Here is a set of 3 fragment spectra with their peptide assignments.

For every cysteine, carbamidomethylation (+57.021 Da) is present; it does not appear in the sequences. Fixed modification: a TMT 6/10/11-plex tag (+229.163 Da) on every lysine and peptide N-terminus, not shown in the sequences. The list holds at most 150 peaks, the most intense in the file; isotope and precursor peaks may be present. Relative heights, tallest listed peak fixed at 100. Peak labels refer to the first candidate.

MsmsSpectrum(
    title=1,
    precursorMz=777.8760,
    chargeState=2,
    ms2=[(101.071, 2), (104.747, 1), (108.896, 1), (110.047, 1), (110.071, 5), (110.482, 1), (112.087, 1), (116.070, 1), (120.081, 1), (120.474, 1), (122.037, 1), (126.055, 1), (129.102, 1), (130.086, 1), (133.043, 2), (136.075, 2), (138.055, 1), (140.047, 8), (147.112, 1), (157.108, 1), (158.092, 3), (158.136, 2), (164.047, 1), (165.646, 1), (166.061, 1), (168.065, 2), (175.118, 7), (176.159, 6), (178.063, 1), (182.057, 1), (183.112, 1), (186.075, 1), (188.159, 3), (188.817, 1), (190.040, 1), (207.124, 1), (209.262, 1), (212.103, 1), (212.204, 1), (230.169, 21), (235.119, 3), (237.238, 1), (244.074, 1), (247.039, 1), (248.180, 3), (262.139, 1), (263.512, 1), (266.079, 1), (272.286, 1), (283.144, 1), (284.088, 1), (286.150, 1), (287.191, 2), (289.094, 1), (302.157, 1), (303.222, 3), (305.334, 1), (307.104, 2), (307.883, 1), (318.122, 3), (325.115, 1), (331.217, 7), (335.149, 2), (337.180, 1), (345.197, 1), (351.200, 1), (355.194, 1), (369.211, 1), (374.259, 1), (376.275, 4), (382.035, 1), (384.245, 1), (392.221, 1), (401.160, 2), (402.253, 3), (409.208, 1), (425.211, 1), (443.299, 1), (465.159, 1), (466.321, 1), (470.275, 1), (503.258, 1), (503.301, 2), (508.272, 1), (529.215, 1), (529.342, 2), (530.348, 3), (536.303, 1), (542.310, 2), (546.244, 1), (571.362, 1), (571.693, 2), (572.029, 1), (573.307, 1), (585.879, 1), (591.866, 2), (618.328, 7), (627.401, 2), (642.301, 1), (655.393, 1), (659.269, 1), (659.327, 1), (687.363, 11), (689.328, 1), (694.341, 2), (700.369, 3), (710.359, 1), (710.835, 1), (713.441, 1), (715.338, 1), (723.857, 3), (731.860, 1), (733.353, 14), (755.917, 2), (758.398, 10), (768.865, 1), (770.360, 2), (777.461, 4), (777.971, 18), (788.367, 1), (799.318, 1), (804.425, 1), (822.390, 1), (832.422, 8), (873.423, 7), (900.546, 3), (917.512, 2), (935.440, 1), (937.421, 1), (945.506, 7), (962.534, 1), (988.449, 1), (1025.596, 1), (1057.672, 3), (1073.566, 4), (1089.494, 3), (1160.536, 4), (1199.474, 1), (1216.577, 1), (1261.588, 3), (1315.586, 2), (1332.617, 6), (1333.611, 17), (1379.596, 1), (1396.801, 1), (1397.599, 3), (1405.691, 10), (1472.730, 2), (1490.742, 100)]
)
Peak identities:
175.118,y1 +R
335.149,y2 +C
822.390,y6
937.421,y7 +D
331.217,b1 +T
402.253,b2 +A
503.301,b3 +T
618.328,b4 +D
733.353,b5 +D
832.422,b6 +V
945.506,b7 +L
1073.566,b8 +Q
157.108,y1-H2O
158.092,y1-NH3
318.122,y2-NH3
465.159,y3-NH3
546.244,y4-CH4SO
659.327,y5-CH4SO
758.398,y6-CH4SO
873.423,y7-CH4SO
988.449,y8-CH4SO
1089.494,y9-CH4SO
1160.536,y10-CH4SO
384.245,b2-H2O
715.338,b5-H2O
303.222,a1
374.259,a2
804.425,a6
917.512,a7
768.865,precursor-H2O++
101.071,Q immonium
112.087,R-NH3 immonium
133.043,C(cam) immonium
230.169,intact tag
Candidates, best first:
1. TATDDVLQM[Oxidation]CR | 0.99
Mods: oxidation on M9
Calculated monoisotopic mass: 1553.7381 Da

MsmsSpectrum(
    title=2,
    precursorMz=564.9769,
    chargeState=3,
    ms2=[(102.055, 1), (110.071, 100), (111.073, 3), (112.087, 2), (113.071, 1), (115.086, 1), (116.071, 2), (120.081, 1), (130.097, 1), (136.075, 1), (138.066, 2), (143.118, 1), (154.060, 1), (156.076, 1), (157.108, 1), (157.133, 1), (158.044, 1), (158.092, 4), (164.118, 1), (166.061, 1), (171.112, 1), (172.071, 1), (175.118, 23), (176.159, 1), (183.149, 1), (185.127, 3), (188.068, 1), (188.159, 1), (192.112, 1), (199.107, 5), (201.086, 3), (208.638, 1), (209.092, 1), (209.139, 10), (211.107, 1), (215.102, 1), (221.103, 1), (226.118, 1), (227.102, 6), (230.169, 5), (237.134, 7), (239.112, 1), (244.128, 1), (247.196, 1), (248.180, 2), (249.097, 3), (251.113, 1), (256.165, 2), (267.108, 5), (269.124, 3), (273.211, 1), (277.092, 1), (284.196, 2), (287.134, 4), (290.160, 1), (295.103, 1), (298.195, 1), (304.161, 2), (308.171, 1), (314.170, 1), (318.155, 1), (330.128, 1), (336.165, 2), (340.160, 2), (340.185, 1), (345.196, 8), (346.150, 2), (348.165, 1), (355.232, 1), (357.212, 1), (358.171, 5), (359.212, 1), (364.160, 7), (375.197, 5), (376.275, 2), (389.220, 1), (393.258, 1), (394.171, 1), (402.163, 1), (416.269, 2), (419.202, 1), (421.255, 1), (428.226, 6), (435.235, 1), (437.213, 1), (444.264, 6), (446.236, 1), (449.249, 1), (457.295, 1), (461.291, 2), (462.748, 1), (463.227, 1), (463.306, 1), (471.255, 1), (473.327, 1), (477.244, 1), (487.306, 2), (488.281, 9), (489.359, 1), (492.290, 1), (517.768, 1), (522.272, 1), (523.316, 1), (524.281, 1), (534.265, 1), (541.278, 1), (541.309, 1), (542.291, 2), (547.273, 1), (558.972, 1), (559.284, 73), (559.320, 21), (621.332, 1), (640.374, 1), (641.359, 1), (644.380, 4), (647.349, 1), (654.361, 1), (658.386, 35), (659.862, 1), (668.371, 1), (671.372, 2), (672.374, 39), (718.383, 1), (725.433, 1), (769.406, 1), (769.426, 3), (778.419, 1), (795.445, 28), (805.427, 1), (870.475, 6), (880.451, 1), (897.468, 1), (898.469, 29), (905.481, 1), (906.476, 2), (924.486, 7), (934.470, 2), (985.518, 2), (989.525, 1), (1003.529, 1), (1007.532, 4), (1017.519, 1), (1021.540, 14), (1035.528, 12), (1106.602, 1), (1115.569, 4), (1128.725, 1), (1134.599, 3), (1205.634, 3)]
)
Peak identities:
175.118,y1 +R
304.161,y2 +E
375.197,y3 +A
488.281,y4 +L
559.320,y5 +A
658.386,y6 +V
795.445,y7 +H
924.486,y8 +E
462.748,y8++
1021.540,y9 +P
345.196,b1 +D
444.264,b2 +V
672.374,b4 +DI
769.426,b5 +P
898.469,b6 +E
1035.528,b7 +H
1134.599,b8 +V
1205.634,b9 +A
659.862,b10++ +L
157.108,y1-H2O
158.092,y1-NH3
287.134,y2-NH3
358.171,y3-NH3
471.255,y4-NH3
541.309,y5-H2O
542.291,y5-NH3
640.374,y6-H2O
641.359,y6-NH3
778.419,y7-NH3
389.220,y7-H2O++
906.476,y8-H2O
1003.529,y9-H2O
541.278,b3-H2O
654.361,b4-H2O
880.451,b6-H2O
1017.519,b7-H2O
416.269,a2
644.380,a4
870.475,a6
1007.532,a7
1106.602,a8
558.972,precursor-H2O+++
143.118,internal VA-CO
157.133,internal AL-CO
171.112,internal VA
185.127,internal AL
199.107,internal PE-CO
201.086,internal AE
209.092,internal PE-H2O
209.139,internal HV-CO
215.102,internal VD
227.102,internal PE
237.134,internal HV
239.112,internal EH-CO
249.097,internal EH-H2O
256.165,internal ALA
267.108,internal EH
284.196,internal VAL
308.171,internal HVA
314.170,internal LAE
340.185,internal IPE
346.150,internal PEH-H2O
355.232,internal VALA
364.160,internal PEH
421.255,internal HVAL
437.213,internal EHVA
463.227,internal PEHV
477.244,internal IPEH
534.265,internal PEHVA
647.349,internal PEHVAL
102.055,E immonium
110.071,H immonium
112.087,R-NH3 immonium
230.169,intact tag
111.073,H immonium 13C
Candidates, best first:
1. DVDIPEHVALAER | 0.99
Mods: only the fixed ones
Calculated monoisotopic mass: 1691.9045 Da
Protein: Signal transducer and activator of transcription (NEMVEDRAFT_v1g241935, A7S084)
Taxon: Nematostella vectensis

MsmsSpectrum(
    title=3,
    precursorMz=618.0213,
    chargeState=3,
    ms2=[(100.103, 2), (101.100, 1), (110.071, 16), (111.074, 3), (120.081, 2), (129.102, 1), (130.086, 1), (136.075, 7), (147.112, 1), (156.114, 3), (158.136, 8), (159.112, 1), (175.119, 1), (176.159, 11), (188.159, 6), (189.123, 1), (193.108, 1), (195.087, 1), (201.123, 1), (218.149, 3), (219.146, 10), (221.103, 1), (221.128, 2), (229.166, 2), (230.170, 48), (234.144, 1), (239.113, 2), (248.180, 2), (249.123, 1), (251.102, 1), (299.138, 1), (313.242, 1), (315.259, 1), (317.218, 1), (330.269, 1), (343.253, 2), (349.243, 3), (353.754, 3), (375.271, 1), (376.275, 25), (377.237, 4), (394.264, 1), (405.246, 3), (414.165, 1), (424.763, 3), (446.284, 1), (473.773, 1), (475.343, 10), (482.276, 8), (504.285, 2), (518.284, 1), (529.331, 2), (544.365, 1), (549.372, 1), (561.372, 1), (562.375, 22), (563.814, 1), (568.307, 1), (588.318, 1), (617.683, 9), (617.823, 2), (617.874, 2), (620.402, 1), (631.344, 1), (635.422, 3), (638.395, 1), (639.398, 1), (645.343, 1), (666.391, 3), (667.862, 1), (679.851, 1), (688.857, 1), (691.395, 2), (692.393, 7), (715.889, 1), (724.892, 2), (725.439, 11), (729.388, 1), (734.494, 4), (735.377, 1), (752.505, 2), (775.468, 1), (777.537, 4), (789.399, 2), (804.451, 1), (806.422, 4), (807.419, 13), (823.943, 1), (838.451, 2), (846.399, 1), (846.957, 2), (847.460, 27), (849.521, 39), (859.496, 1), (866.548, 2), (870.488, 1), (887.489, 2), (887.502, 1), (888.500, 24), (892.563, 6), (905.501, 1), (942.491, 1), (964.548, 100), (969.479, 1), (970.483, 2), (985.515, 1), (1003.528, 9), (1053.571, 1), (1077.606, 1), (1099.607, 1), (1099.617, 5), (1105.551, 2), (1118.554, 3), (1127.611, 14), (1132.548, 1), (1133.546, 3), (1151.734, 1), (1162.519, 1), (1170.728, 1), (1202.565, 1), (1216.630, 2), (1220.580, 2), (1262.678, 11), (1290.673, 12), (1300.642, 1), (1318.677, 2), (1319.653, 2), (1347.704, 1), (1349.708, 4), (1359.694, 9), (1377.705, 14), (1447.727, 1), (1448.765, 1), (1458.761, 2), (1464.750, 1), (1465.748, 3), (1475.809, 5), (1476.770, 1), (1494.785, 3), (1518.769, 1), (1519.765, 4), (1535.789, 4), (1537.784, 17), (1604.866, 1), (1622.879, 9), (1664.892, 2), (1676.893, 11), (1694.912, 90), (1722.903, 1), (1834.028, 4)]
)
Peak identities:
376.275,y1 +K
475.343,y2 +V
562.375,y3 +S
725.439,y4 +Y
888.500,y5 +Y
1003.528,y6 +D
1118.554,y7 +D
1475.809,y8 +K
377.237,b1 +F
734.494,b2 +K
849.521,b3 +D
964.548,b4 +D
1127.611,b5 +Y
1290.673,b6 +Y
1377.705,b7 +S
1476.770,b8 +V
544.365,y3-H2O
870.488,y5-H2O
985.515,y6-H2O
473.773,b4-H2O++
1359.694,b7-H2O
1458.761,b8-H2O
349.243,a1
1099.617,a5
1262.678,a6
1349.708,a7
251.102,internal YS
414.165,internal YYS
588.318,internal KDD
120.081,F immonium
136.075,Y immonium
230.170,intact tag
Candidates, best first:
1. FKDDYYSVK | 0.99
Mods: only the fixed ones
Calculated monoisotopic mass: 1851.0387 Da
Protein: Uncharacterized protein (NEMVEDRAFT_v1g236578, A7RRT7)
Taxon: Nematostella vectensis

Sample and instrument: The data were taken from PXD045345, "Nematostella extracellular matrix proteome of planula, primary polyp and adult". Sample: Nematostella vectensis. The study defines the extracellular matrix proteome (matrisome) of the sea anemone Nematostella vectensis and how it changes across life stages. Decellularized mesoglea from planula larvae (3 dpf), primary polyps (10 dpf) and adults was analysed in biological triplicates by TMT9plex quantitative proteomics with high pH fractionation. Mesoglea decellularized with N-lauryl-sarcosinate and water washes; proteins solubilized in 1 M DTT at 90 °C, TCA precipitated, SP3 trypsin digestion, TMT10plex labelling pooled as TMT9plex, offline high pH RP fractionation, LC-MS/MS on Q Exactive. The sample: material: decellularized mesoglea (extracellular matrix). The protein sample was treated with trypsin for digestion. MS used: Q Exactive.